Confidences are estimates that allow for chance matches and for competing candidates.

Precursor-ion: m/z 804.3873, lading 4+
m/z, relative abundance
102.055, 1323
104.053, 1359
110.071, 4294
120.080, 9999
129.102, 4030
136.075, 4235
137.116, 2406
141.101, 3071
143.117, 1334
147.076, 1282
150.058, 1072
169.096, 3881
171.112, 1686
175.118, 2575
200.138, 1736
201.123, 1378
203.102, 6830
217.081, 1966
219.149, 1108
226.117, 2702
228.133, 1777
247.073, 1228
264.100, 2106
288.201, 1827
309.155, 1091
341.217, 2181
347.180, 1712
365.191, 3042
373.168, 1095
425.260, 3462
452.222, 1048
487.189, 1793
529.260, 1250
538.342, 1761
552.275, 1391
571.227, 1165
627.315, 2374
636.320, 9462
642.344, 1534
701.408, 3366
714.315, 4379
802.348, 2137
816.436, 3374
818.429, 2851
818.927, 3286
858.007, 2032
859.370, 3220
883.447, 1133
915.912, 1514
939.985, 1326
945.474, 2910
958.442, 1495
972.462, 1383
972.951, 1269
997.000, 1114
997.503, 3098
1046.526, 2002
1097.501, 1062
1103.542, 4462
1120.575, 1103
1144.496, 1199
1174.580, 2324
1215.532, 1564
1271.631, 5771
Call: NLHSFDPFADASKGDDLLPAGTEDYIHIR - very strong
Elemental formula: C143H212N38O47; Calculated mass: 3213.5367 Da; Intensity explained: 64%; Protein match: Eukaryotic translation initiation factor 1 (EIF1, P41567); Location: 6-34; Observed mass: 3213.520 Da; Residues the ladder does not order: N1-L2, F5-D6, P7-F8, A9-D10, S12-D16
Annotation: 102.055: immonium E, 110.071: immonium H, 120.080: immonium F, 136.075: immonium Y, 141.101: int. PA-CO, 169.096: int. PA, 175.118: y(1), 200.138: a(2), 226.117: int. PAG, 228.133: b(2), 288.201: y(2), 347.180: b(3)-H2O, 365.191: b(3), 425.260: y(3), 452.222: b(4), 487.189: int. HSFD, 538.342: y(4), 552.275: y(9)^2, 627.315: y(11)-H2O^2, 636.320: y(11)^2, 701.408: y(5), 714.315: b(6), 816.436: y(6), 859.370: b(16)^2, 915.912: b(17)^2, 945.474: y(7), 958.442: b(8), 972.462: b(18)^2, 1046.526: y(8), 1103.542: y(9), 1144.496: b(10), 1174.580: y(10), 1215.532: b(11), 1271.631: y(11)

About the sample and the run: Sample species: Homo sapiens. SILAC-labelled cell lysates mixed, limited proteolysis with proteinase K followed by trypsin (double digestion) or trypsin only (single digestion); bottom-up LC-MS/MS on a Q Exactive, three technical injections per biological replicate. Experimental condition: material: cell lysate; method: SILAC, Q Exactive; silac pair: MCF-10A vs MCF-7. Method used for fragmentation: HCD.